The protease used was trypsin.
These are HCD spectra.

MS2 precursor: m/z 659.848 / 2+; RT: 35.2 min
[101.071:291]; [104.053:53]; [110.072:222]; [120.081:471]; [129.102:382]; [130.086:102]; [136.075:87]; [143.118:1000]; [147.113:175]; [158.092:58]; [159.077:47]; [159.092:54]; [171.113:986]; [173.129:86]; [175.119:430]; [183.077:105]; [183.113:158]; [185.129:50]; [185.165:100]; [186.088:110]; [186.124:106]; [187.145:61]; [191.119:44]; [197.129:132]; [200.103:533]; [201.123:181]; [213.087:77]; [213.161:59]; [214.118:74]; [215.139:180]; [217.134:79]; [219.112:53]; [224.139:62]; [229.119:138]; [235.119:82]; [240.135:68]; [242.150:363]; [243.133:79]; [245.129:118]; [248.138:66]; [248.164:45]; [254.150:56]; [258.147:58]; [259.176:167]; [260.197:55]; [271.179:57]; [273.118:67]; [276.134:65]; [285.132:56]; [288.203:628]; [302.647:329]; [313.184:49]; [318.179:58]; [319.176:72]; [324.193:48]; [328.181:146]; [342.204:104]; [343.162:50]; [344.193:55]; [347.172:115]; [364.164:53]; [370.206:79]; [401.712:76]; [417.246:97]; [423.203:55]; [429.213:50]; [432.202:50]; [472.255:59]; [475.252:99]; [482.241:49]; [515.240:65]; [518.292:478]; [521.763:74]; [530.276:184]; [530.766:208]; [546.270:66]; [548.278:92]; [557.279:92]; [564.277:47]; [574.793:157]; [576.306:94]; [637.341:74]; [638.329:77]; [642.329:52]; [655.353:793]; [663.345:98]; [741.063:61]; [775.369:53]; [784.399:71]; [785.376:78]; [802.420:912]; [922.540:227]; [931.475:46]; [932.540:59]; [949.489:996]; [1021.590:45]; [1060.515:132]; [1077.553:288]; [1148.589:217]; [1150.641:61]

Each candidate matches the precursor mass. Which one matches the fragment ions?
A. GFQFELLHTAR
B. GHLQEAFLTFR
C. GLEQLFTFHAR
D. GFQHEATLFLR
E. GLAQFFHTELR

Answer: E
b and y ions with a match: 1 for A, 2 for B, 5 for C, 2 for D and 16 for E.

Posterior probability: 0.99
Peak assignments: y1 = 175.119, y2 = 288.203, y3 = 417.246, y4 = 518.292, y5 = 655.353, y5^2 = 328.181, y6 = 802.420, y6^2 = 401.712, y7 = 949.489, y7^2 = 475.252, y8 = 1077.553, y9 = 1148.589, y9^2 = 574.793, b2 = 171.113, b3 = 242.150, b4 = 370.206, y1-17 = 158.092, y2-17 = 271.179, y5-18 = 637.341, y5-17 = 638.329, y5-18^2 = 319.176, y7-18 = 931.475, y8-17 = 1060.515, y8-18^2 = 530.276, y8-17^2 = 530.766, b3-18 = 224.139, b10-17^2 = 564.277, a2 = 143.118, LA internal = 185.129, AQ internal = 200.103, EL-28 internal = 215.139, EL internal = 243.133, QF-28 internal = 248.138, QF internal = 276.134, LAQ internal = 313.184, AQF internal = 347.172, QFF internal = 423.203, FFH internal = 432.202, immonium Q = 101.071, immonium H = 110.072, immonium F = 120.081